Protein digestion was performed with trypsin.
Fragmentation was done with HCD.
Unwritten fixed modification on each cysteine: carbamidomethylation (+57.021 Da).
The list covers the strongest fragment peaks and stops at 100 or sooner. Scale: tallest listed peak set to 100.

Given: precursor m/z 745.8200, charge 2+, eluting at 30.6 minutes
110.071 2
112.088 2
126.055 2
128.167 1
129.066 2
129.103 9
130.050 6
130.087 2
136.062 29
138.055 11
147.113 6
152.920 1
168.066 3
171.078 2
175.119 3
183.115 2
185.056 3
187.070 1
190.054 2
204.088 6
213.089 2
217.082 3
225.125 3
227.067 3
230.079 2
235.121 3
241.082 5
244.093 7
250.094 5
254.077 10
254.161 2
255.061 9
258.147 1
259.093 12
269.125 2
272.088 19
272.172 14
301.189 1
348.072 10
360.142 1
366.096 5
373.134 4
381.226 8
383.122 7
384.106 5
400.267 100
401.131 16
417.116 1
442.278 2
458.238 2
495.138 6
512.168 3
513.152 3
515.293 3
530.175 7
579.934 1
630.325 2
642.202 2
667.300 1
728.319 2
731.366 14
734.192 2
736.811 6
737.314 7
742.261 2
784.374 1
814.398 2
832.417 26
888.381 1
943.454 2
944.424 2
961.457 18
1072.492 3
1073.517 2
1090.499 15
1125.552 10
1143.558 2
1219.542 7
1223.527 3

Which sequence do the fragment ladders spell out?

The precursor at m/z 745.8200, charge 2+, has a neutral mass of 1489.625 Da.

The y-ion series, read from the C-terminus, with a start of 19.018 (water plus a proton):
y1 147.113: +128.095 = K
y3 400.267: +253.154 = tentatively P + R, order unknown
y4 515.293: +115.026 = D
y5 630.325: +115.032 = D
y6 731.366: +101.041 = T
y7 832.417: +101.051 = T
y8 961.457: +129.040 = E
y9 1090.499: +129.042 = E
y10 1219.542: +129.043 = E
The last y ion falls 271.09 short of MH+, which corresponds to an unassigned stretch

b ions, from the N-terminus, starting at a proton (1.007):
b 272.088: +271.081 = an unassigned stretch
b 401.131: +129.043 = E
b 530.175: +129.044 = E

Together the steps give [271.081]EEETTDD[253.154]K, with each open stretch written as its mass.

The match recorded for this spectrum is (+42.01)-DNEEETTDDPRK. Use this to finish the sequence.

The gap of 271.081 is (+42.01)-DN, calculated 271.080.
The gap of 253.154 is PR, calculated 253.154.
The peptide's calculated mass is 1489.617 Da.

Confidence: very high, 99%
Fragment ions: immonium R-NH3 = 112.09 | y1-H2O = 129.10 | a1 = 130.05 | y1-NH3 = 130.09 | y1 = 147.11 | internal-DP = 213.09 | internal-TD = 217.08 | internal-EE-H2O = 241.08 | a2 = 244.09 | b2-H2O = 254.08 | internal-PR = 254.16 | b2-NH3 = 255.06 | internal-EE = 259.09 | b2 = 272.09 | internal-EET = 360.14 | a3 = 373.13 | b3-H2O = 383.12 | b3-NH3 = 384.11 | y3 = 400.27 | b3 = 401.13 | b4-H2O = 512.17 | b4-NH3 = 513.15 | y4 = 515.29 | b4 = 530.18 | y5 = 630.33 | y11^2 = 667.30 | y6 = 731.37 | precursor-H2O^2 = 736.81 | precursor-H2O^2 M+1 = 737.31 | b6-H2O = 742.26 | y7-H2O = 814.40 | y7 = 832.42 | y8-H2O = 943.45 | y8-NH3 = 944.42 | y8 = 961.46 | y9-H2O = 1072.49 | y9 = 1090.50 | y10 = 1219.54